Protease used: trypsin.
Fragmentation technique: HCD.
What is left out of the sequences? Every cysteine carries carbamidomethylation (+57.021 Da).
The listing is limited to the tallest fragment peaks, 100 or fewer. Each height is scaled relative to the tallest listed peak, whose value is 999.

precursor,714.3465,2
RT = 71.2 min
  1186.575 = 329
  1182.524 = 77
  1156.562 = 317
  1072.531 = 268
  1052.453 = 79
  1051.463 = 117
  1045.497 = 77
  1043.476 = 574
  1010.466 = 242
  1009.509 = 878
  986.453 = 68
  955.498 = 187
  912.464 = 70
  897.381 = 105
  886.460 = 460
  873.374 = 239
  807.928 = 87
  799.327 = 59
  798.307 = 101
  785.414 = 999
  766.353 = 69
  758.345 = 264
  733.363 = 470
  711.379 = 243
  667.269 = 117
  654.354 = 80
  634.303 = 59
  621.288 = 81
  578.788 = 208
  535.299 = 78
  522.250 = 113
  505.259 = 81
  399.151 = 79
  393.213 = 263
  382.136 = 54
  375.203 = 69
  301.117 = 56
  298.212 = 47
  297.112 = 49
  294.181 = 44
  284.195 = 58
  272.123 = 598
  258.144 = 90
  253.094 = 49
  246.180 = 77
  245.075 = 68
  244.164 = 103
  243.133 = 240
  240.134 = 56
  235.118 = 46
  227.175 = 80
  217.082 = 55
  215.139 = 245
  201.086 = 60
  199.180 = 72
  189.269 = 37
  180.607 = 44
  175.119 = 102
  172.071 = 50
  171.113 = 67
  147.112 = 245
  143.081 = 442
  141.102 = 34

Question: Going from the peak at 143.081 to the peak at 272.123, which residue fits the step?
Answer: The peaks are 129.042 apart, matching glutamate (E) with residue mass 129.043.

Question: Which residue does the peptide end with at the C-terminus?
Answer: Lysine, i.e. K.

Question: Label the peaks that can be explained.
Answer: y1 +K = 147.112 | y2 +V = 246.180 | y5 +EDM = 621.288 | y6 +H = 758.345 | y7 +D = 873.374 | y8 +L = 986.453 | y9 +G = 1043.476 | y10 +L = 1156.562 | y10++ = 578.788 | b2 +AA = 143.081 | b3 +E = 272.123 | b10 = 1051.463 | y11-H2O++ = 634.303 | internal LGL = 284.195 | internal DHE = 382.136

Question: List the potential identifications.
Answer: AAELGLDHEDMVK (confidence 99%)

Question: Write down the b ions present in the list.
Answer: b2, b3 and b10.

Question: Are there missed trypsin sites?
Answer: No missed cleavages.

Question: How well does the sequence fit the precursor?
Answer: m/z (calc) = 714.3454; error = +1.6 ppm.